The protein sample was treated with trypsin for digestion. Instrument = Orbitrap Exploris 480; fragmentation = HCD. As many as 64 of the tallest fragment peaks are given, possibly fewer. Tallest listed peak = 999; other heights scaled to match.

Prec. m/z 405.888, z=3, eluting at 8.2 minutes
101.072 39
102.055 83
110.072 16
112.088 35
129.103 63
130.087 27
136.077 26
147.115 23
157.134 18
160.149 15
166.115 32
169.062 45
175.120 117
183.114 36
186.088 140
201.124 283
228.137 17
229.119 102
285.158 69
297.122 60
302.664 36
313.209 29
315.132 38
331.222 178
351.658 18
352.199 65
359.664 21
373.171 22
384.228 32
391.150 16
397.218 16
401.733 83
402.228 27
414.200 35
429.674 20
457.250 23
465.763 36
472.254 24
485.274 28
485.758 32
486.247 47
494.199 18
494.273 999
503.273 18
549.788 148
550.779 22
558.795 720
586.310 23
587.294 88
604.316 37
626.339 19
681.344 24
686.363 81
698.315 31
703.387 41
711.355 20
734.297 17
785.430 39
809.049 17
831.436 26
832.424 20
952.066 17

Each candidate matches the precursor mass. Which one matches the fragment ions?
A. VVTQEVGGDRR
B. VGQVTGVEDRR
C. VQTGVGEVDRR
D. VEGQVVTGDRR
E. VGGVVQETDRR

Option: D; peptide: VEGQVVTGDRR.

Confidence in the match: confident, 99%
Peaks accounted for: y1 (175.120); y2 (331.222); y2(2+) (166.115); y4 (503.273); y5 (604.316); y5(2+) (302.664); y6 (703.387); y6(2+) (352.199); y7(2+) (401.733); y8(2+) (465.763); y9(2+) (494.273); y10(2+) (558.795); b2 (229.119); b4 (414.200); y2-18 (313.209); y4-17 (486.247); y5-18 (586.310); y5-17 (587.294); y6-17 (686.363); y7-17 (785.430); y8-17(2+) (457.250); y9-17(2+) (485.758); y10-18(2+) (549.788); a2 (201.124); internal GQ (186.088); internal QV (228.137); internal GQV (285.158); internal EGQ-18 (297.122); internal EGQ (315.132); internal VTGD (373.171); internal GQVV (384.228); immonium Q (101.072); immonium E (102.055); immonium R-17 (112.088)